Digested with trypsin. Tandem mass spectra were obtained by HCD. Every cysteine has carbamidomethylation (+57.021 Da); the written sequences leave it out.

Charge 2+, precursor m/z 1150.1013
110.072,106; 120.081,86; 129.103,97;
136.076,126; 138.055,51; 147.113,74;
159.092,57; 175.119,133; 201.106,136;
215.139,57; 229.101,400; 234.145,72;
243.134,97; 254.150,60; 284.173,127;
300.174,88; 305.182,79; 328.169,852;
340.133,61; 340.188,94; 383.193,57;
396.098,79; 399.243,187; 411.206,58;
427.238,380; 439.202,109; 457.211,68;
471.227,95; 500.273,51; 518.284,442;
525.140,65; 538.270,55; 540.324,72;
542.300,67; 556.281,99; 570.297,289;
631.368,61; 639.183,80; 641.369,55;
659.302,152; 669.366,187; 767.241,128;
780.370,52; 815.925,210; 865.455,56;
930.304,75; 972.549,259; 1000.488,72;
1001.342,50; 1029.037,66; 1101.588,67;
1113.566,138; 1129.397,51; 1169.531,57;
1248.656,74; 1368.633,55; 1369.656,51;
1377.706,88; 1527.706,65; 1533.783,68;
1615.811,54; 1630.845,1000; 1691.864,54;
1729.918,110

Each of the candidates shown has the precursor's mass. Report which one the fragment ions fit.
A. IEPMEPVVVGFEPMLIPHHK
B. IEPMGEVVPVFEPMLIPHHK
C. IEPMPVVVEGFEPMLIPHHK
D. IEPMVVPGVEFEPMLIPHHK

IEPMVVPGVEFEPMLIPHHK, listed as D. Matches among the b and y ions: 11 for A, 11 for B, 12 for C and 19 for D.

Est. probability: 0.99
Labelled peaks: 110.072 imm H; 120.081 imm F; 129.103 y1-H2O; 147.113 y1; 201.106 PM-CO internal; 215.139 a2; 229.101 PM internal; 243.134 b2; 254.150 VPG internal; 284.173 y2; 328.169 PMV internal; 340.188 b3; 383.193 PGVE internal; 427.238 PMVV internal; 457.211 EPMV internal; 471.227 b4; 500.273 y4-H2O; 518.284 y4; 542.300 a5; 570.297 b5; 631.368 y5; 641.369 a6; 659.302 PGVEFE internal; 669.366 b6; 815.925 y14²⁺; 865.455 y15²⁺; 972.549 y8; 1029.037 y18²⁺; 1101.588 y9; 1248.656 y10; 1377.706 y11; 1533.783 y13; 1630.845 y14; 1729.918 y15